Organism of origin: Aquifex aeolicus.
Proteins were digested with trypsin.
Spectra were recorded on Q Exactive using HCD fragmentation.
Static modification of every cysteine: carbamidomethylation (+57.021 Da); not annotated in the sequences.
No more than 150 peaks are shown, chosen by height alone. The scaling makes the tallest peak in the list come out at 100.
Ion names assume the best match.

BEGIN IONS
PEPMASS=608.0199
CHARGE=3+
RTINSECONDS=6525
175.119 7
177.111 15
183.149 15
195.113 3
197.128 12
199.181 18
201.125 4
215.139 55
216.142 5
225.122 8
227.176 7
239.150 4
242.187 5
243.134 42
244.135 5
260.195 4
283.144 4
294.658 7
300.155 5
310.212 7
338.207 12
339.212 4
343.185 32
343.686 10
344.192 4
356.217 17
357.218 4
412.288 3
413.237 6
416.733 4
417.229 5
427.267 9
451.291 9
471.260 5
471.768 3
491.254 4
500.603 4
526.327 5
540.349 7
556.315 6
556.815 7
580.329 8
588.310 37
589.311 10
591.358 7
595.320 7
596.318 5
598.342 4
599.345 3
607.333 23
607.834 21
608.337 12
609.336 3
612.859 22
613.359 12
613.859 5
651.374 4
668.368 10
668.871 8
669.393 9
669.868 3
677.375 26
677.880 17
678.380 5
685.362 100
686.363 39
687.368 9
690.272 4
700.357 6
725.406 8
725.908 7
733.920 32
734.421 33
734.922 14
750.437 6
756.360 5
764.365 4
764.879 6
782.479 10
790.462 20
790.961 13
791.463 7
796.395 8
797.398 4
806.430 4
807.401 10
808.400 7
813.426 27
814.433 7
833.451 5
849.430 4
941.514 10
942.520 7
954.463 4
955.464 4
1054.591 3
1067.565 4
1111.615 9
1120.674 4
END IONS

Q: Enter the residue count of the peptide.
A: Residues: 17.

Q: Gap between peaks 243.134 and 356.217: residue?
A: Subtraction gives 113.083, which matches the residue mass of leucine or isoleucine (L/I) (113.084).

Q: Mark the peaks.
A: 175.119 y1, 491.254 y5, 588.310 y6, 294.658 y6^2, 685.362 y7, 343.185 y7^2, 813.426 y8, 941.514 y9, 471.260 y9^2, 1054.591 y10, 1111.615 y11, 556.315 y11^2, 612.859 y12^2, 677.375 y13^2, 733.920 y14^2, 790.462 y15^2, 243.134 b2, 356.217 b3, 598.342 b5, 796.395 y8-NH3, 668.368 y13-H2O^2, 725.406 y14-NH3^2, 225.122 b2-H2O, 338.207 b3-H2O, 451.291 b4-H2O, 580.329 b5-H2O, 750.437 b7-H2O, 1120.674 b10-NH3, 215.139 a2, 195.113 int PP, 199.181 int LI-CO, 227.176 int LI, 242.187 int LK, 300.155 int ELG, 412.288 int LGLK, 413.237 int IELG, 427.267 int GLKQ, 216.142 a2 isotope, 244.135 b2 isotope, 339.212 b3-H2O isotope, 343.686 y7^2 isotope, 357.218 b3 isotope, 556.815 y11^2 isotope, 589.311 y6 isotope, 613.359 y12^2 isotope, 613.859 y12^2 2nd isotope, 668.871 y13-H2O^2 isotope, 677.880 y13^2 isotope, 678.380 y13^2 2nd isotope, 686.363 y7 isotope, 687.368 y7 2nd isotope, 725.908 y14-NH3^2 isotope, 734.421 y14^2 isotope, 734.922 y14^2 2nd isotope, 790.961 y15^2 isotope, 791.463 y15^2 2nd isotope, 797.398 y8-NH3 isotope, 814.433 y8 isotope, 942.520 y9 isotope

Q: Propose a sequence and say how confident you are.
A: ELIIELGLKQPPSGTAR - high

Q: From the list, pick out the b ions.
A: b2, b3 and b5.

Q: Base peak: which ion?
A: At m/z 685.362: y7, corresponding to the last 7 residues (PPSGTAR), charge 1+.